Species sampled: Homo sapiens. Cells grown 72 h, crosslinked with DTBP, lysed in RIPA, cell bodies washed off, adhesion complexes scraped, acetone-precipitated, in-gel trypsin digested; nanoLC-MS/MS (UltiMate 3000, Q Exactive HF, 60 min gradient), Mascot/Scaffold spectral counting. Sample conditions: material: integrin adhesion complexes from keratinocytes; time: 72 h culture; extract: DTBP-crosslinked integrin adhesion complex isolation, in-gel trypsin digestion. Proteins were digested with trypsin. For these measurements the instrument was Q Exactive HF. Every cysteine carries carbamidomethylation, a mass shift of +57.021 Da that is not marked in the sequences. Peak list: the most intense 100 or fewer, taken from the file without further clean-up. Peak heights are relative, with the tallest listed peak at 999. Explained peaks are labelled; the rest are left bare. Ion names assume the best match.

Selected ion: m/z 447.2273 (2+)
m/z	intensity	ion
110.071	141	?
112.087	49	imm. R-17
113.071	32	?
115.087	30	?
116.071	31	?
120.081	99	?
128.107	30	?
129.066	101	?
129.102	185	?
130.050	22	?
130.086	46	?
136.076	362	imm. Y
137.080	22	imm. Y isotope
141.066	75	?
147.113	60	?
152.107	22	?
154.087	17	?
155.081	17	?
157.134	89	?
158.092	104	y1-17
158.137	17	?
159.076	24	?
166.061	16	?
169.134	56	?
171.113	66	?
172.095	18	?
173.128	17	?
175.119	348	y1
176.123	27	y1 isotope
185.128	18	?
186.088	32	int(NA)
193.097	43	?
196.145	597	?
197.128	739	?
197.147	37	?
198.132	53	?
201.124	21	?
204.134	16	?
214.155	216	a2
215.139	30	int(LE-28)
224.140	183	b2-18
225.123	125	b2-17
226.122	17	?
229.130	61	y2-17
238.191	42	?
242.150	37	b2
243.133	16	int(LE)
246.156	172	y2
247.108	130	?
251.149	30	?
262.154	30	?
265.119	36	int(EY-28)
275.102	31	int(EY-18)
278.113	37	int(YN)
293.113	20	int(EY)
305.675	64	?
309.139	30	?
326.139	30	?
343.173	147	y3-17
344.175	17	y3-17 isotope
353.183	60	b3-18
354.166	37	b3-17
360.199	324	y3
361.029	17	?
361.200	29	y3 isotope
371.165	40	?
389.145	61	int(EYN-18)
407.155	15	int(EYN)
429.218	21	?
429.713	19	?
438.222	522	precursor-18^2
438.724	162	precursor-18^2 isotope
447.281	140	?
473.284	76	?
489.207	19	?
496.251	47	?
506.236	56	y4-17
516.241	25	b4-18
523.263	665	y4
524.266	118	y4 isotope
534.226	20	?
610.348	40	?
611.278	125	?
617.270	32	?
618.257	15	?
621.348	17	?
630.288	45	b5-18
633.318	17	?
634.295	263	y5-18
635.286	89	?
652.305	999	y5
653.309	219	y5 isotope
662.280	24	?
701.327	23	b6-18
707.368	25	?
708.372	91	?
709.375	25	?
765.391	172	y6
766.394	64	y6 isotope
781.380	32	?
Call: QLEYNAR (almost certain, 99%)
Modified residues: none
Elemental formula: C38H60N12O13
Precursor error: -0.3 ppm
Matched intensity: 59%
Bond coverage: 6 of 6
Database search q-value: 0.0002
From protein: Plakophilin-1 (PKP1, Q13835)
Protein's organism: Homo sapiens
Precursor neutral mass: 892.440 Da